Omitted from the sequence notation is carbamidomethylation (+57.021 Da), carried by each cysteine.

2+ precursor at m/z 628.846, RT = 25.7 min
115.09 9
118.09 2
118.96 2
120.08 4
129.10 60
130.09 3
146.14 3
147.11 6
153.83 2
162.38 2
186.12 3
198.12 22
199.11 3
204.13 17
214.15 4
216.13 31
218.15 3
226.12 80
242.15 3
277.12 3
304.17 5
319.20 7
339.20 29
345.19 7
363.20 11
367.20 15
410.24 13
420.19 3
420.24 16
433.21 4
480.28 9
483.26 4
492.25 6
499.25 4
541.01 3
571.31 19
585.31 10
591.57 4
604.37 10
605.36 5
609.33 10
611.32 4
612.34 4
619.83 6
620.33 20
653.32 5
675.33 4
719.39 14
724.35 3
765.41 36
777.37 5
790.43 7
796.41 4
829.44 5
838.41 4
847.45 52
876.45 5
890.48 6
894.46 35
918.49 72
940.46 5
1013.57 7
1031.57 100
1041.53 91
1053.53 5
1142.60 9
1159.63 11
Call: PQLAGADALTTAK
P(correct): 0.99
Close rivals: n/a
Modified residues: none | Formula: C54H93N15O19 | Calculated mass: 1255.6772 Da | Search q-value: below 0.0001 | Protein match: Electron transfer flavoprotein subunit beta (etfB2, A0A0D8FTU7) | Residues: 88-100 | Organism: Ferrimicrobium acidiphilum | Precursor neutral mass: 1255.677 Da | Order taken from the database: A8-L9
What each peak is:
* 1031.57 = y11
* 226.12 = b2
* 918.49 = y10
* 129.10 = y1-H2O
* 847.45 = y9
* 339.20 = b3
* 198.12 = a2
* 620.33 = precursor-NH3++
* 571.31 = y12-H2O++
* 420.24 = y4
* 719.39 = y7
* 410.24 = b4
* 1159.63 = y12
* 604.37 = y6
* 1142.60 = y12-NH3
* 319.20 = y3
* 1013.57 = y11-H2O
* 790.43 = y8
* 147.11 = y1
* 829.44 = y9-H2O
* 214.15 = internal-QL-CO
* 242.15 = internal-QL
* 130.09 = y1-NH3
* 218.15 = y2

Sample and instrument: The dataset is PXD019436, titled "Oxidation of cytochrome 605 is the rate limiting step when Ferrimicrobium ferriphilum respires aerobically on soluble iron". Sampled organism(s): Ferrimicrobium acidiphilum DSM 19497. The protease here was trypsin. Mass spectrometer Orbitrap Fusion, fragmentation HCD.